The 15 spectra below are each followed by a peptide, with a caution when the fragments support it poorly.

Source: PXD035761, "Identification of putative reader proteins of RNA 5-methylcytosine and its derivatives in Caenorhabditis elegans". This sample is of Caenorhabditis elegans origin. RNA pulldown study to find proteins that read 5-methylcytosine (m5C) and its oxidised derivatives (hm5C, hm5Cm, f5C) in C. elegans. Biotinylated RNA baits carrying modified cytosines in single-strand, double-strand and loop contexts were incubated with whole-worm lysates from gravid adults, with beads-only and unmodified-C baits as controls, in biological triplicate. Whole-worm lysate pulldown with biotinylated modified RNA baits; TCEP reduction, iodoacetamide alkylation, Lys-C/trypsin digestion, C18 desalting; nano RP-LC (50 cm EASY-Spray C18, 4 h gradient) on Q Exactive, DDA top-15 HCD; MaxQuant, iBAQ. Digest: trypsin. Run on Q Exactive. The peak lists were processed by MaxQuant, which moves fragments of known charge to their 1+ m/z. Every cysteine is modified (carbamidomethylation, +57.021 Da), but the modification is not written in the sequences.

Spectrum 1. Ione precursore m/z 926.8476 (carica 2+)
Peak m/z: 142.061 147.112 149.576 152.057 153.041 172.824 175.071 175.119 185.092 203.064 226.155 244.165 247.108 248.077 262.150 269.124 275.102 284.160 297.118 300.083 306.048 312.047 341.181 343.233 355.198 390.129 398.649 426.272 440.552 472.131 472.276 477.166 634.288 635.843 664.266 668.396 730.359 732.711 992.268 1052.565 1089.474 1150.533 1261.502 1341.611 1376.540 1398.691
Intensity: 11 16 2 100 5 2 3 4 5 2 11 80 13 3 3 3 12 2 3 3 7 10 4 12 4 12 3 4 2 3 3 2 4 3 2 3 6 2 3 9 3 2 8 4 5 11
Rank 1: (pyro)-QYDSDGDDDEEEEVPK
Estimated probability: 0.99
Not ruled out: -
Chemical formula: C75H105N17O38
Error: +0.0 ppm
Intensity explained: 45%
Peak identities:
- 147.112: y(1)
- 244.165: y(2)
- 343.233: y(3)
- 472.276: y(4)
- 730.359: y(6)
- 1261.502: y(11)
- 1376.540: y(12)
- 275.102: b(2)
- 390.129: b(3)
- 477.166: b(4)
- 226.155: y(2)-H2O
- 247.108: a(2)
- 175.071: internal DS-CO
- 203.064: internal DS

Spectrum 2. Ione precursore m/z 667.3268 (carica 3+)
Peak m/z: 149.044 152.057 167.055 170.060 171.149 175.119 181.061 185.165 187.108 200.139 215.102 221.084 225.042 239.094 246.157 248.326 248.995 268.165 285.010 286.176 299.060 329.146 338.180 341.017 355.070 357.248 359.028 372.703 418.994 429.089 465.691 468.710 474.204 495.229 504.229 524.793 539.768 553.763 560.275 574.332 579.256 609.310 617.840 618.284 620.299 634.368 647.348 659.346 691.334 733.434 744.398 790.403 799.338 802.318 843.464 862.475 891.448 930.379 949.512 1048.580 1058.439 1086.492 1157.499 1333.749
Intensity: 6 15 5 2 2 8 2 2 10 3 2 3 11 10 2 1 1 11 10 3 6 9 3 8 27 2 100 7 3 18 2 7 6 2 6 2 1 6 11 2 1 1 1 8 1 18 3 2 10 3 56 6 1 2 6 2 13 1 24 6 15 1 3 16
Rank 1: MFEHEQQQVVPSSGGALR
Estimated probability: 0.90
Not ruled out: -
Chemical formula: C85H134N26O28S
Error: +0.2 ppm
Intensity explained: 19%
Peak identities:
- 175.119: y(1)
- 647.348: y(7)
- 744.398: y(8)
- 372.703: y(8)^2+
- 843.464: y(9)
- 802.318: b(6)
- 930.379: b(7)
- 465.691: b(7)^2+
- 1058.439: b(8)
- 1157.499: b(9)
- 579.256: b(9)^2+

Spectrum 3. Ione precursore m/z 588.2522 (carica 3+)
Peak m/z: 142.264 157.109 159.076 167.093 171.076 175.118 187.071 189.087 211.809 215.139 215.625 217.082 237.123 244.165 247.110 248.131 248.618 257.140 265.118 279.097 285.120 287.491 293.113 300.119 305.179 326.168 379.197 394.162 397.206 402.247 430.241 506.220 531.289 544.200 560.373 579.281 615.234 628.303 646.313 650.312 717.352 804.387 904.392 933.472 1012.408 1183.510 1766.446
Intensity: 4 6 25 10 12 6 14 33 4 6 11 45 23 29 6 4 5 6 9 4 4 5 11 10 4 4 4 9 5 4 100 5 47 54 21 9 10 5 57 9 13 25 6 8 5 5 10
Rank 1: SETYEYDASADTPASR
Estimated probability: 0.90
Not ruled out: -
Chemical formula: C73H107N19O32
Error: +1.0 ppm
Intensity explained: 65%
Peak identities:
- 175.118: y(1)
- 430.241: y(4)
- 215.625: y(4)^2+
- 531.289: y(5)
- 646.313: y(6)
- 717.352: y(7)
- 804.387: y(8)
- 217.082: b(2)
- 157.109: y(1)-H2O
- 257.140: y(5)-H2O^2+
- 628.303: y(6)-H2O
- 300.119: b(3)-H2O
- 189.087: a(2)
- 159.076: internal AS
- 187.071: internal DA
- 237.123: internal TY-CO
- 247.110: internal TY-H2O
- 265.118: internal TY
- 279.097: internal YD
- 293.113: internal YE
- 394.162: internal ETY

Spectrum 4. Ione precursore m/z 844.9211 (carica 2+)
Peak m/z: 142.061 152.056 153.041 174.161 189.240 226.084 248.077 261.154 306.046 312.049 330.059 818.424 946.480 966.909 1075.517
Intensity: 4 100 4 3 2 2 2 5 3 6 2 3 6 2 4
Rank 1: TLRGADEAGLSGWNNK
Estimated probability: 0.90
Not ruled out: -
Chemical formula: C71H113N23O25
Error: -0.1 ppm
Intensity explained: 12%
Peak identities:
- 261.154: y(2)
- 818.424: y(7)
- 946.480: y(9)
- 1075.517: y(10)

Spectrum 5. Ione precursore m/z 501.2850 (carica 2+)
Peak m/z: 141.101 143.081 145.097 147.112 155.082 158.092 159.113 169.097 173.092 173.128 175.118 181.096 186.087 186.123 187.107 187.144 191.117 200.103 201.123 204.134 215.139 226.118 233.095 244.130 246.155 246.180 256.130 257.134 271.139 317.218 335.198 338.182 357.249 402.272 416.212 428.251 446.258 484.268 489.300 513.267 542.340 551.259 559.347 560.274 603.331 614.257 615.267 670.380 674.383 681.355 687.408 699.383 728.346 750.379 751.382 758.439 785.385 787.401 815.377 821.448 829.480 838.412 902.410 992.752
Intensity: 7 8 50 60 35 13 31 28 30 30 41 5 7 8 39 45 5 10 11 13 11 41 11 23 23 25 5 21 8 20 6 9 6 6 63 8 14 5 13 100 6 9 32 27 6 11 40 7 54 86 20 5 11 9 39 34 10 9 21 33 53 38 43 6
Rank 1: ATAAQIELGK
Estimated probability: 0.99
Not ruled out: -
Chemical formula: C43H76N12O15
Error: +0.1 ppm
Intensity explained: 33%
Peak identities:
- 147.112: y(1)
- 204.134: y(2)
- 317.218: y(3)
- 446.258: y(4)
- 559.347: y(5)
- 687.408: y(6)
- 758.439: y(7)
- 829.480: y(8)
- 173.092: b(2)
- 244.130: b(3)
- 186.123: y(2)-H2O
- 187.107: y(2)-NH3
- 428.251: y(4)-H2O
- 670.380: y(6)-NH3
- 335.198: y(6)-H2O^2+
- 155.082: b(2)-H2O
- 226.118: b(3)-H2O
- 145.097: a(2)
- 271.139: internal AAQ

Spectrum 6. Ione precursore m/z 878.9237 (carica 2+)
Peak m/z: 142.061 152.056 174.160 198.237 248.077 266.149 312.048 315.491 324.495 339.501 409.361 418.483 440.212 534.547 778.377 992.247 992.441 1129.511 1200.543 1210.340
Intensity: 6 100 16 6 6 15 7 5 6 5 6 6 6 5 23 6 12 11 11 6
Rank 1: SSPSVVASTYPFTGDNK
Estimated probability: 0.60
Not ruled out: -
Peak identities:
- 778.377: y(7)
- 1129.511: y(10)
- 1200.543: y(11)
- 440.212: b(5)-H2O

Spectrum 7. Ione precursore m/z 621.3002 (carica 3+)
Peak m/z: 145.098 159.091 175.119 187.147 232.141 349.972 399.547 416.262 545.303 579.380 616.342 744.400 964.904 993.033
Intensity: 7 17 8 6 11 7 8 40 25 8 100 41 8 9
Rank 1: WGGELTTAGNMQAEALGR
Estimated probability: 0.90
Not ruled out: -
Chemical formula: C78H124N24O27S
Error: -0.0 ppm
Intensity explained: 82%
Peak identities:
- 175.119: y(1)
- 232.141: y(2)
- 416.262: y(4)
- 545.303: y(5)
- 616.342: y(6)
- 744.400: y(7)
- 159.091: imm. W

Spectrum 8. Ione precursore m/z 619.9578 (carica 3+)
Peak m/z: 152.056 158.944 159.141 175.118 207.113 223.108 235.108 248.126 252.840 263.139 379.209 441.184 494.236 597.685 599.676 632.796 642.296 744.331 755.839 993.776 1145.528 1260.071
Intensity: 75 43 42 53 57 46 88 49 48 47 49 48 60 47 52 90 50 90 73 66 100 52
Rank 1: FSIPMHSASGVSYDGFR
Estimated probability: 0.90
Not ruled out: -
Chemical formula: C83H120N22O25S
Error: +0.0 ppm
Intensity explained: 50%
Peak identities:
- 175.118: y(1)
- 379.209: y(3)
- 494.236: y(4)
- 744.331: y(6)
- 1145.528: y(11)
- 755.839: y(14)^2+
- 235.108: b(2)
- 632.796: y(12)-H2O^2+
- 207.113: a(2)

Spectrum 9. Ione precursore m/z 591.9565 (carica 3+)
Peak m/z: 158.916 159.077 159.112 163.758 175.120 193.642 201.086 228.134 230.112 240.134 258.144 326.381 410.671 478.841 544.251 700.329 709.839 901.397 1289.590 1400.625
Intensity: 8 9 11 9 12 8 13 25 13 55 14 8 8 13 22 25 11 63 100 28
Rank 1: ASVVQTTSVSCDHINR
Estimated probability: 0.90
Not ruled out: -
Chemical formula: C71H120N24O27S
Error: +0.1 ppm
Intensity explained: 81%
Peak identities:
- 175.120: y(1)
- 901.397: y(7)
- 544.251: y(9)^2+
- 1289.590: y(11)
- 159.077: b(2)
- 258.144: b(3)
- 1400.625: y(12)-NH3
- 700.329: y(12)-H2O^2+
- 240.134: b(3)-H2O
- 228.134: internal VQ
- 230.112: internal QT

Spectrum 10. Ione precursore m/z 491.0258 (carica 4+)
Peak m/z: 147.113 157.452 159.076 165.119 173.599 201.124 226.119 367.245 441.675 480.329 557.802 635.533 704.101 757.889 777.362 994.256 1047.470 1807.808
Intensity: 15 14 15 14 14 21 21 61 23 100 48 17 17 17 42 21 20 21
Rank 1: RPLILQLNHVALDDESK
Estimated probability: 0.90
Not ruled out: -
Chemical formula: C86H145N25O27
Error: -0.0 ppm
Intensity explained: 44%
Peak identities:
- 147.113: y(1)
- 777.362: y(7)
- 367.245: b(3)
- 480.329: b(4)

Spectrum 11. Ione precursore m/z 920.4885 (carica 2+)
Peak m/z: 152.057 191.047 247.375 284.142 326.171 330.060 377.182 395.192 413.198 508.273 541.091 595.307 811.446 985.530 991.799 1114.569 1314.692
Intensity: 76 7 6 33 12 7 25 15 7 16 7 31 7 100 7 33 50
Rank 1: (pyro)-QITSISIEPGVDIEVTR
Estimated probability: 0.90
Not ruled out: -
Chemical formula: C80H134N20O29
Error: -0.1 ppm
Intensity explained: 60%
Peak identities:
- 985.530: y(9)
- 1114.569: y(10)
- 1314.692: y(12)
- 326.171: b(3)
- 413.198: b(4)
- 395.192: b(4)-H2O
- 508.273: b(5)-H2O
- 595.307: b(6)-H2O

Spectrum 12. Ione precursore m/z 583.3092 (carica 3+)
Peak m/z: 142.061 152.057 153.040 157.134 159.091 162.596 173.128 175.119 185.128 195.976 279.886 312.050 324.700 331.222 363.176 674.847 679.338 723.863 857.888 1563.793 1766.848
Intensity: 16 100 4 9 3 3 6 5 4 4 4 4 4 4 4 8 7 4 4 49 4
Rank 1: LATNSTCLLSAGIDRR
Estimated probability: 0.90
Not ruled out: -
Chemical formula: C71H126N24O25S
Error: +0.6 ppm
Intensity explained: 31%
Peak identities:
- 175.119: y(1)
- 331.222: y(2)
- 674.847: y(12)^2+
- 1563.793: y(14)
- 185.128: b(2)
- 157.134: a(2)

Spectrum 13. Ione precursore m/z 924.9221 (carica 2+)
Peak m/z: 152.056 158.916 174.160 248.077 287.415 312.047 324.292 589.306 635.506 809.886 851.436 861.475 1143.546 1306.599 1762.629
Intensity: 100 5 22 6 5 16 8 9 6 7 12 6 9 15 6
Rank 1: TEPSGAYYEYVANATGR
Estimated probability: 0.90
Not ruled out: -
Chemical formula: C81H117N21O29
Error: -1.6 ppm
Intensity explained: 23%
Peak identities:
- 589.306: y(6)
- 851.436: y(8)
- 1143.546: y(10)
- 1306.599: y(11)
- 809.886: y(15)^2+

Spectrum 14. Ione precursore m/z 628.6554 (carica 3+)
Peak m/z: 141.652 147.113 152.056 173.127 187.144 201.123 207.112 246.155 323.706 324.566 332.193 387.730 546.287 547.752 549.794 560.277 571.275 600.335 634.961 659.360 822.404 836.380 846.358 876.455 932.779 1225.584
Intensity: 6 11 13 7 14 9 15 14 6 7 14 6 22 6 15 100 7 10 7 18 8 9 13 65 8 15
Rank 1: AYVRLASDYDALDVANK
Estimated probability: 0.90
Not ruled out: -
Chemical formula: C83H130N22O28
Error: +1.0 ppm
Intensity explained: 33%
Peak identities:
- 147.113: y(1)
- 332.193: y(3)
- 546.287: y(5)
- 876.455: b(8)
- 1225.584: b(11)
- 207.112: a(2)

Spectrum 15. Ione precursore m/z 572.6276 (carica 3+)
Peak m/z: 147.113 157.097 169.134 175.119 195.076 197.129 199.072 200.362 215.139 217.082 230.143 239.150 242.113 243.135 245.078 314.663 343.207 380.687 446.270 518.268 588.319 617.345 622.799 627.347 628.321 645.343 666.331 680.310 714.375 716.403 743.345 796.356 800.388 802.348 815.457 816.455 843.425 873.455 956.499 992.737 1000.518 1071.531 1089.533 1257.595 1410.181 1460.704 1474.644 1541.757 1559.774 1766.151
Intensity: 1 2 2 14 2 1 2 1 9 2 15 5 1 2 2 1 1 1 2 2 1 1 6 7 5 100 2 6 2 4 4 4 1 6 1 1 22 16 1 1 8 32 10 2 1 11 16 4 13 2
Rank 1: VRELESELDGEQRR
Estimated probability: 0.99
Not ruled out: -
Chemical formula: C69H118N24O27
Error: +0.7 ppm
Intensity explained: 75%
Peak identities:
- 175.119: y(1)
- 230.143: y(3)^2+
- 588.319: y(4)
- 645.343: y(5)
- 380.687: y(6)^2+
- 873.455: y(7)
- 1089.533: y(9)
- 666.331: y(11)^2+
- 1460.704: y(12)
- 627.347: b(5)
- 714.375: b(6)
- 843.425: b(7)
- 956.499: b(8)
- 1071.531: b(9)
- 1257.595: b(11)
- 1541.757: b(13)
- 628.321: y(5)-NH3
- 314.663: y(5)-NH3^2+
- 743.345: y(6)-NH3
- 800.388: y(13)-NH3^2+
- 239.150: b(2)-NH3
- 199.072: internal ES-H2O
- 215.139: internal EL-CO
- 217.082: internal ES
- 243.135: internal EL